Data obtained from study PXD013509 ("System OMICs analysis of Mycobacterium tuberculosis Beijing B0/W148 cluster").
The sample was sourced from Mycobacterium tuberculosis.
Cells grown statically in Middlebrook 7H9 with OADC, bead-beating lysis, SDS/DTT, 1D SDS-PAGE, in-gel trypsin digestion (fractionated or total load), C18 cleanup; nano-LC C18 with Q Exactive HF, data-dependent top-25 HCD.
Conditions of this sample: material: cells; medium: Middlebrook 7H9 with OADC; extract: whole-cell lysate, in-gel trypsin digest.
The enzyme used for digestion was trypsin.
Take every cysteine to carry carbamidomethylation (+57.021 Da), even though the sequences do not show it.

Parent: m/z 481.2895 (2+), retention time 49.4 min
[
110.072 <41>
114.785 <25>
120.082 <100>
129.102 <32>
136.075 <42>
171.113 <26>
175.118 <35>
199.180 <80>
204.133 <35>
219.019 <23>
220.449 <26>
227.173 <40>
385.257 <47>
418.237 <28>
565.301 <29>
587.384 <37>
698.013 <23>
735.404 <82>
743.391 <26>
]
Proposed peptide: ILGIFVDGK, near certain, 99%
Monoisotopic mass: 960.5644 Da; Error: +0.0 ppm; Intensity explained: 58%; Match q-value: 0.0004; Protein's organism: Mycobacterium tuberculosis; Order not shown by the fragments: G3-I4, V6-D7, G8-K9
Annotated peaks: 120.082 -> immonium F | 735.404 -> y7 | 199.180 -> a2 | 227.173 -> b2 | 204.133 -> y2 | 129.102 -> y1-18 | 565.301 -> y5 | 418.237 -> y4 | 171.113 -> int LG